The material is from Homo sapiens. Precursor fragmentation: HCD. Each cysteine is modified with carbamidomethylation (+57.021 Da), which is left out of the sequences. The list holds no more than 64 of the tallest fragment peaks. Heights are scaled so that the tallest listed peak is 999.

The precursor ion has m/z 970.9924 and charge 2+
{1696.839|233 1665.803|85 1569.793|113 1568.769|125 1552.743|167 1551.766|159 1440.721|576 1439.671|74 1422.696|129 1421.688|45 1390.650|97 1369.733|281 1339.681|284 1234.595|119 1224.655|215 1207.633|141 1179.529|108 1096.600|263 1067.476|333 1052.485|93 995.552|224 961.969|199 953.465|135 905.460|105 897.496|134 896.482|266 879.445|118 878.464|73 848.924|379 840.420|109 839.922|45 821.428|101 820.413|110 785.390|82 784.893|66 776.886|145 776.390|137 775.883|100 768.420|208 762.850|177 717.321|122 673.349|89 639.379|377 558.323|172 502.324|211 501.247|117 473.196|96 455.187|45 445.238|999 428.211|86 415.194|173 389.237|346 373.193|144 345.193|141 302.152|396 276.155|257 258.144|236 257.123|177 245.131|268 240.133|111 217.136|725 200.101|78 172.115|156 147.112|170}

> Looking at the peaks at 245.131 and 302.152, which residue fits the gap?
For a gap of 57.021, the match is glycine (G), with residue mass 57.021.

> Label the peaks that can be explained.
147.112 [y1] | 276.155 [y2] | 389.237 [y3] | 502.324 [y4] | 639.379 [y5] | 768.420 [y6] | 896.482 [y7] | 995.552 [y8] | 1096.600 [y9] | 1224.655 [y10] | 1339.681 [y11] | 1440.721 [y12] | 1568.769 [y13] | 784.893 [y13++] | 820.413 [y14++] | 1696.839 [y15] | 848.924 [y15++] | 905.460 [y16++] | 245.131 [b2] | 302.152 [b3] | 373.193 [b4] | 501.247 [b5] | 717.321 [b7] | 1439.671 [b13] | 1552.743 [b14] | 1665.803 [b15] | 258.144 [y2-H2O] | 878.464 [y7-H2O] | 879.445 [y7-NH3] | 1207.633 [y10-NH3] | 1422.696 [y12-H2O] | 1551.766 [y13-NH3] | 775.883 [y13-H2O++] | 776.390 [y13-NH3++] | 839.922 [y15-H2O++] | 840.420 [y15-NH3++] | 217.136 [a2] | 345.193 [a4] | 961.969 [parent-H2O++] | 200.101 [int. AQ] | 257.123 [int. GAQ] | 473.196 [int. QTDQ] | 776.886 [y13-NH3++ isotope] | 785.390 [y13++ isotope]

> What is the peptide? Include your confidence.
MIGAQTDQTVQEHLIEK
Estimated confidence: 0.99

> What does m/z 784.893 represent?
m/z 784.893 is due to y13++, that is, the last 13 residues (QTDQTVQEHLIEK), charge 2+.

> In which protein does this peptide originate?
Exportin-1 (XPO1, O14980), residues 640 to 656.

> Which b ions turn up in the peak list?
b2, b3, b4, b5, b7, b13, b14 and b15.

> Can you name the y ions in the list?
y1, y2, y3, y4, y5, y6, y7, y8, y9, y10, y11, y12, y13, y14, y15 and y16.